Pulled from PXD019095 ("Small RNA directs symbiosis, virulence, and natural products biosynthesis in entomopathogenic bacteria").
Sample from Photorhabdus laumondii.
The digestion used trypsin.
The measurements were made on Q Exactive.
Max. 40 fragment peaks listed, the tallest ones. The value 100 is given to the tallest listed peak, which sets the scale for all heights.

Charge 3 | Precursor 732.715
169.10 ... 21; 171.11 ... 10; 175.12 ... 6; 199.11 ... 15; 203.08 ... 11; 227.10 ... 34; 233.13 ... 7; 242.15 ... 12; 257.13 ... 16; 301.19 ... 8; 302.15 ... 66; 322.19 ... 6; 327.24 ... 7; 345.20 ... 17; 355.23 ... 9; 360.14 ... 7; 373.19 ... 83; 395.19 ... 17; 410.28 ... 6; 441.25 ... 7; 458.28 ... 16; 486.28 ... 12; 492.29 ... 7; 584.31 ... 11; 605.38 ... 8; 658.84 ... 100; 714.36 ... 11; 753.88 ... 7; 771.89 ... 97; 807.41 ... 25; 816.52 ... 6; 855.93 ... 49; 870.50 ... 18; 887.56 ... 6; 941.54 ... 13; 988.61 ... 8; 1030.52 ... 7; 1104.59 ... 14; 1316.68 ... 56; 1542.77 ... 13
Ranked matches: {"GLMAIPAPEPDYAHQLAVFR": "99%"}
Chemical formula: C101H154N26O27S
Calculated mass: 2195.1197 Da
Matched intensity: 87%
Backbone bonds with an ion: 14 of 19
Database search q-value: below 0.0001
Protein match: Pyridoxal phosphate homeostasis protein (GPY51_13965, A0A6L9JT39)
Protein positions: 160-179
Order not shown by the fragments: G1-L2, P8-E9, P10-D11, H14-Q15, A17-V18
Ion assignments: 169.10 int(PA), 171.11 b2+, 175.12 y1+, 199.11 int(PE-CO), 203.08 int(MA), 227.10 int(PE), 242.15 int(QL), 302.15 b3+, 322.19 y2+, 345.20 a4+, 373.19 b4+, 395.19 int(PAPE), 458.28 a5+, 486.28 b5+, 492.29 y4+, 605.38 y5+, 658.84 y11++, 714.36 y12-H2O++, 771.89 y13++, 807.41 y14++, 855.93 y15++, 870.50 y7+, 941.54 y8+, 1104.59 y9+, 1316.68 y11+, 1542.77 y13+